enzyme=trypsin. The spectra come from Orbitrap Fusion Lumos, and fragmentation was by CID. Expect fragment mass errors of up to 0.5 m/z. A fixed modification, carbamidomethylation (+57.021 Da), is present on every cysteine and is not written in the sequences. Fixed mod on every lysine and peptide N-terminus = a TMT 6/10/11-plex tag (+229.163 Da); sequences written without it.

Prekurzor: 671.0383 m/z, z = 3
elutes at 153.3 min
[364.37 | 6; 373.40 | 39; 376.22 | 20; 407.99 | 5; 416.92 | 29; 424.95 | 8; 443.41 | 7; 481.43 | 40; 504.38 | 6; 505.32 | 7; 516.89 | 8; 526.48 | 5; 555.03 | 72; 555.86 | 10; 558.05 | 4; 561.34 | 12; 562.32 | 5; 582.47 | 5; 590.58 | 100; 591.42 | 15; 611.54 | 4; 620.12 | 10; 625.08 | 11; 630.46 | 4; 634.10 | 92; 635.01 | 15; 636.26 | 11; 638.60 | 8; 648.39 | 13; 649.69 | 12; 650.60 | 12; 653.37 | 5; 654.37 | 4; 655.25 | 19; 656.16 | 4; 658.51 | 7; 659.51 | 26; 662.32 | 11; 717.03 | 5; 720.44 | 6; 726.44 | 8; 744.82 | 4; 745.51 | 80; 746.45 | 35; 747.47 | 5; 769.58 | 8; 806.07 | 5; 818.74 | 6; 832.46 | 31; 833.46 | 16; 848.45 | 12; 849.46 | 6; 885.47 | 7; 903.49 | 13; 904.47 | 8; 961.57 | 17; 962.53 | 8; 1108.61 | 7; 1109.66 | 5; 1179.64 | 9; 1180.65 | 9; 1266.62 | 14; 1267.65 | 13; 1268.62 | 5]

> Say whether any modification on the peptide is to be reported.
Negative.

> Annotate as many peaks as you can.
y1 = 376.22; y2 = 504.38; y3 = 561.34; y4 = 648.39; y5 = 745.51; y5²⁺ = 373.40; y6 = 832.46; y6²⁺ = 416.92; y7 = 903.49; y9²⁺ = 582.47; b5 = 720.44; b6 = 848.45; b6²⁺ = 424.95; b7 = 961.57; b7²⁺ = 481.43; b8 = 1108.61; b8²⁺ = 555.03; b9 = 1179.64; b9²⁺ = 590.58; b10 = 1266.62; b10²⁺ = 634.10; y4-H2O = 630.46; y7-H2O = 885.47; y7-H2O²⁺ = 443.41; y8-H2O²⁺ = 516.89; b12-H2O²⁺ = 717.03; y3 13C = 562.32; y5 13C = 746.45; y6 13C = 833.46; b6 13C = 849.46; y7 13C = 904.47; b7 13C = 962.53; b8 13C = 1109.66; b10 13C = 1267.65

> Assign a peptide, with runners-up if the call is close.
QASGFQLFASPSGQK
Confidence: secure
Next best: n/a

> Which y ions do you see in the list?
y1, y2, y3, y4, y5, y6, y7 and y9.